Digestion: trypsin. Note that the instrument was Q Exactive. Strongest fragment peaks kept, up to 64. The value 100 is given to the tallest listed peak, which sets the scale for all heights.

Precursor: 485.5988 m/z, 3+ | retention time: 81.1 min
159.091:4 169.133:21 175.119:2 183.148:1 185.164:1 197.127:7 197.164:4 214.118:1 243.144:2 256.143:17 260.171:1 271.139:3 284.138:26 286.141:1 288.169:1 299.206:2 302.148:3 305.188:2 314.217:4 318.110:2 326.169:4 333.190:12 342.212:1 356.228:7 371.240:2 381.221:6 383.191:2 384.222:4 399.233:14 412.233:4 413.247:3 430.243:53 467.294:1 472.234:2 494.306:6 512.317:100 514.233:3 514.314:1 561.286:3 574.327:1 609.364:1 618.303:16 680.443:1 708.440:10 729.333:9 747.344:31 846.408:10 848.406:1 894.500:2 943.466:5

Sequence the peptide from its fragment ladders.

The precursor is at m/z 485.5988, its charge is 3+, and its neutral mass is 1453.775 Da.

Stepping through the y ions from the C-terminus, beginning from water plus a proton (19.018):
y2 333.190: +314.172 = a gap (could be K + W, in either order)
y3 430.243: +97.053 = P
y4 561.286: +131.043 = M
y5 618.303: +57.017 = G
y6 747.344: +129.041 = E
y7 846.408: +99.064 = V
y8 943.466: +97.058 = P
MH+ - last y ion: 511.32 = residues not identified by this step

We read the b series from the N-terminus, starting from a proton (1.007):
b 243.144: +242.137 = a gap (could be E + L/I, or K + N, in either order)
b 342.212: +99.068 = V
b 399.233: +57.021 = G
b 512.317: +113.084 = L/I
b 609.364: +97.047 = P
b 708.440: +99.076 = V
b 894.500: +186.060 = a gap (could be W, or A + D, or E + G, in either order)

So far the sequence reads (242.137 Da)VGLPVEGMP(314.172 Da), with masses in place of the unread parts. Leu and Ile weigh the same, so both are written L.

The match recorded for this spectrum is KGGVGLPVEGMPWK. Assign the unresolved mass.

242.137 Da is KGG, whose residues add up to 242.138.
314.172 Da is WK, whose residues add up to 314.174.
Its calculated mass is 1453.775 Da, and the precursor gives 1453.775.

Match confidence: 0.99
Fragment ions: 333.19 [y2] | 430.24 [y3] | 561.29 [y4] | 618.30 [y5] | 747.34 [y6] | 846.41 [y7] | 943.47 [y8] | 472.23 [y8 2+] | 243.14 [b3] | 342.21 [b4] | 399.23 [b5] | 512.32 [b6] | 609.36 [b7] | 305.19 [b7 2+] | 708.44 [b8] | 894.50 [b10] | 412.23 [y3-H2O] | 729.33 [y6-H2O] | 381.22 [b5-H2O] | 494.31 [b6-H2O] | 314.22 [a4] | 371.24 [a5] | 680.44 [a8] | 169.13 [internal-PV-CO] | 197.13 [internal-PV] | 214.12 [internal-GGV] | 256.14 [internal-PW-CO] | 271.14 [internal-GGVG] | 284.14 [internal-PW] | 286.14 [internal-VEG] | 318.11 [internal-EGM] | 326.17 [internal-PVE] | 383.19 [internal-PVEG] | 514.23 [internal-PVEGM] | 159.09 [W immonium]